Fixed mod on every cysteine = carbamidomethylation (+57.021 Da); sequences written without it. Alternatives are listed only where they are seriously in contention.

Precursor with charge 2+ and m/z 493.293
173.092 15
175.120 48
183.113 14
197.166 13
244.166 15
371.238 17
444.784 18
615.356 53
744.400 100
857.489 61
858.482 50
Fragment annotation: 175.120 = y1 +R | 615.356 = y6 | 744.400 = y7 +E | 857.489 = y8 +L
Sequence: KLEAQAVAR
P(correct): 99%
Elemental formula: C42H76N14O13
Theoretical neutral mass: 984.5716 Da
Source protein: Shikimate kinase (aroK, A0A9Q3WL04)
Position in protein: 189-197
Species: Ruegeria pomeroyi
Observed mass: 984.571 Da

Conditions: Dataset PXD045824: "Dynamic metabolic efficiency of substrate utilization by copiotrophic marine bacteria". The study's record names Alteromonas macleodii and Ruegeria pomeroyi DSS-3. Recorded for this sample: strain: DSS-3; material: cells; medium: acetate. The enzyme used for digestion was trypsin. The instrument was Orbitrap Fusion.